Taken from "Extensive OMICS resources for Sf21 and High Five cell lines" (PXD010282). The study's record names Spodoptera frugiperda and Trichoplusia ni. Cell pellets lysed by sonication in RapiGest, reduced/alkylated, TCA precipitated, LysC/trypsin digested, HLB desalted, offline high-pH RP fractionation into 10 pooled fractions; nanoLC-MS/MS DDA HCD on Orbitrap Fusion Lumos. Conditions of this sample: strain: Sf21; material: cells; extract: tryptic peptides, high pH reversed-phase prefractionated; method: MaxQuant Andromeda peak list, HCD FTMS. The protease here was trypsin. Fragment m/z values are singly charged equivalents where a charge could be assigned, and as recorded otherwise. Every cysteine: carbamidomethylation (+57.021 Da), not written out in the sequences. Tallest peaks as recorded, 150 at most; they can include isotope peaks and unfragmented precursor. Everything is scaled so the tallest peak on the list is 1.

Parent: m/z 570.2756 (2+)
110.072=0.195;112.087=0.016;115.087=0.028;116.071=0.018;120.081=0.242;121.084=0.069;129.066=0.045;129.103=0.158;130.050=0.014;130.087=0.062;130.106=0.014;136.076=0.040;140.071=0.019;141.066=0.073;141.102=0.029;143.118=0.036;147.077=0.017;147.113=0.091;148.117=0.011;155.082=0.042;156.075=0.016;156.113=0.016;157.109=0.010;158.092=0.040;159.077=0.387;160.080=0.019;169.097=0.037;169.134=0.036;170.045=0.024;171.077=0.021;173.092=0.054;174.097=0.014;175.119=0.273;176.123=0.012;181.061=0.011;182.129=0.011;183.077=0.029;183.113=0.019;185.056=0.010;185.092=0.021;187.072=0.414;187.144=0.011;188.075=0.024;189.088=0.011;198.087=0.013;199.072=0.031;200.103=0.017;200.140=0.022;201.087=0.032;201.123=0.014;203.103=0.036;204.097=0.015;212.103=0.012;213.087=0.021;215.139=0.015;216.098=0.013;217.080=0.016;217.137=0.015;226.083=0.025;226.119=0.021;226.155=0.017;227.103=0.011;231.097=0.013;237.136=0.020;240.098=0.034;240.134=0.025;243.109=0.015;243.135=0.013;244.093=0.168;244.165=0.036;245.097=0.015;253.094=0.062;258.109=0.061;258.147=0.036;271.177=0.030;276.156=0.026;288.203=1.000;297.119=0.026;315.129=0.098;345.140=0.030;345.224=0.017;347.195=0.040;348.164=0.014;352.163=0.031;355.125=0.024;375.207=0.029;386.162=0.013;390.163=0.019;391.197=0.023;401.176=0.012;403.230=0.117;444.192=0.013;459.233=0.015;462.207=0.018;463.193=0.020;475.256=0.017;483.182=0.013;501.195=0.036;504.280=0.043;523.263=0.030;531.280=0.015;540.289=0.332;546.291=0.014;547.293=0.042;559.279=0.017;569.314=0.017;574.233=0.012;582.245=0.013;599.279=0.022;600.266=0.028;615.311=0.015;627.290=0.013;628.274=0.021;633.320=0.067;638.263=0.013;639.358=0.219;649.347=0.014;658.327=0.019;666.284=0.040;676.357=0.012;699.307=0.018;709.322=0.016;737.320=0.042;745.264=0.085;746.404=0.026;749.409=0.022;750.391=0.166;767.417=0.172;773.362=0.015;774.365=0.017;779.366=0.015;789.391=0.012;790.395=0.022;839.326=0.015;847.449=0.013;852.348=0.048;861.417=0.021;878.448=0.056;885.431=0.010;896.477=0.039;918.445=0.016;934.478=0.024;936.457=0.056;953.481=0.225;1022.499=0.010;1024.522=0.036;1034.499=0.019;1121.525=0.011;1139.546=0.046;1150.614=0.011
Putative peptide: DAGEQVHDIR
Confidence: confident, 99%
Formula: C46H74N16O18; Share of listed intensity explained: 62%; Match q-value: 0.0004; Measured neutral mass: 1138.537 Da
Fragment assignments:
y1	175.119
y2	288.203
y3	403.230
y4	540.289
y5	639.358
y6	767.417
y8	953.481
y9	1024.522
b2	187.072
b3	244.093
b5	501.195
b6	600.266
b7	737.320
b8	852.348
y1-H2O	157.109
y1-NH3	158.092
y2-NH3	271.177
y4-NH3	523.263
y6-H2O	749.409
y6-NH3	750.391
y6-H2O^2	375.207
y7-H2O	878.448
y8-NH3	936.457
b3-H2O	226.083
b4-H2O	355.125
b5-H2O	483.182
a2	159.077
a3	216.098
parent	1139.546
int AG	129.066
int VH	237.136
int EQ-H2O	240.098
int HD	253.094
int EQ	258.109
int GEQ-H2O	297.119
int GEQ	315.129
int VHD	352.163
Imm-H	110.072
Imm-R-NH3	112.087
a2 13C	160.080
y1 13C	176.123
b2 13C	188.075
b3 13C	245.097